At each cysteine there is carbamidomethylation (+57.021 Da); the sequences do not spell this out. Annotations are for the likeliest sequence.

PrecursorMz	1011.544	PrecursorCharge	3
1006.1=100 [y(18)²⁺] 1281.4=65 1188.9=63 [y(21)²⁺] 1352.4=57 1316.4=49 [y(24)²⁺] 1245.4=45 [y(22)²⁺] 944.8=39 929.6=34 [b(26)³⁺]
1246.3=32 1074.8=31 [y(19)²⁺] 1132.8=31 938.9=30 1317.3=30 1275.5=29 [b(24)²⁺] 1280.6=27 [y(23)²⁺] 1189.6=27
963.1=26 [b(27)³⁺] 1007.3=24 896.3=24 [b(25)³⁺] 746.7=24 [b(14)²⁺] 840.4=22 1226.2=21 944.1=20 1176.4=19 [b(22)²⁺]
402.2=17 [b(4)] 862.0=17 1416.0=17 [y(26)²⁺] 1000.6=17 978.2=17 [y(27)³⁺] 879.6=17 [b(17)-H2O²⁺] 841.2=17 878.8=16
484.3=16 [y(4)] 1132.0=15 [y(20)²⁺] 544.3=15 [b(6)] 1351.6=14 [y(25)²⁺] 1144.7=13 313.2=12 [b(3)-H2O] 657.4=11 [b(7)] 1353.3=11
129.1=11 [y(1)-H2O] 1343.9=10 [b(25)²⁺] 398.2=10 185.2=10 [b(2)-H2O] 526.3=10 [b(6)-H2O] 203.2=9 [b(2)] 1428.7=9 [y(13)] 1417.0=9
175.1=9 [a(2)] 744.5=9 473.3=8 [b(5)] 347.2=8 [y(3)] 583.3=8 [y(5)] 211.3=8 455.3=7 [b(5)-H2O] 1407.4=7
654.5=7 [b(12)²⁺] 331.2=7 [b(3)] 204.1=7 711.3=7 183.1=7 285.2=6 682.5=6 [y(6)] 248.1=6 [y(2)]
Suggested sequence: TTQAAAIIDHERIALGNEEGLFVVHVTK
Confidence in the match: 0.99
Molecular formula: C134H218N38O42 | Share of listed intensity explained: 57% | Backbone bonds with an ion: 19 of 27 | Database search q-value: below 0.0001 | Source protein: Serine/threonine-protein kinase MRCK alpha (Cdc42bpa, Q3UU96) | Position in protein: 1216-1243 | Precursor neutral mass: 3031.610 Da | Residues whose order the peaks leave open: E11-R12, I13-A14, G16-F22

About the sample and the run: Organism(s): Mus musculus. Recorded for this sample: strain: Swiss; material: brain synaptic membrane fraction; time: postnatal day 15; extract: immunoprecipitation, on-bead tryptic digest. The proteins underwent trypsin digestion. Which instrument and fragmentation? Orbitrap Fusion Lumos and HCD. Low-resolution MS/MS; allow 0.5 m/z on fragment masses.